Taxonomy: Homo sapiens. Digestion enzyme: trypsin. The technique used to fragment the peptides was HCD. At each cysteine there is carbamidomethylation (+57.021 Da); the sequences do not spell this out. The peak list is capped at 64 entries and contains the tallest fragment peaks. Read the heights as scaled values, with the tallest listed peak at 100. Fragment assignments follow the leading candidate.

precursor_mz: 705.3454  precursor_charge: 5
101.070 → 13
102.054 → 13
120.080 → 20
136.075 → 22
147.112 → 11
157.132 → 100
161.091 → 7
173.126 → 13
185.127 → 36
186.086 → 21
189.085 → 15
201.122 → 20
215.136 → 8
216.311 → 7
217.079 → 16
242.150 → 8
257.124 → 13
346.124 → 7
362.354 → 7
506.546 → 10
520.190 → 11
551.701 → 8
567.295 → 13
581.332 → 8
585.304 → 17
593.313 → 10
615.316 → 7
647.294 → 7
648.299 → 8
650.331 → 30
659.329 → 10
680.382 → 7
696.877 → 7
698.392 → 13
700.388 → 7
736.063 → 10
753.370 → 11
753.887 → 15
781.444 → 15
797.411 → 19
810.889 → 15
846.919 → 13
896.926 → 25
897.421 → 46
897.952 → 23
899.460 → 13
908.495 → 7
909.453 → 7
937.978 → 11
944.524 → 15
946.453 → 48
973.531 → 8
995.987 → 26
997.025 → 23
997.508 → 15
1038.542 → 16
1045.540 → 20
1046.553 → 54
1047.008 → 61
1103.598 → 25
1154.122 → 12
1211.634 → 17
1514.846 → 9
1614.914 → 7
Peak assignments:
593.313  y5
650.331  y6
753.370  y13 2+
810.889  y14 2+
896.926  y16 2+
946.453  y17 2+
995.987  y18 2+
185.127  b2
242.150  b3
585.304  b7
698.392  b8
909.453  b27 3+
567.295  b7-H2O
680.382  b8-H2O
157.132  a2
257.124  internal GQA
346.124  internal EDT
101.070  imm. Q
120.080  imm. F
136.075  imm. Y
897.421  y16 2+ isotope
Putative peptide: AIGQAGSLTSSEDTLTVVTADHSHVFTFGGYTPR (good, 90%)
Chemical formula: C154H236N42O53
Precursor mass error: -4.4 ppm
Share of listed intensity explained: 44%
Backbone bonds with an ion: 12 of 33
Protein's organism: Homo sapiens
Precursor neutral mass: 3521.691 Da
Stretches of unproven order: A1-I2, Q4-S7, T9-T16, T19-A20, H22-T27, G30-R34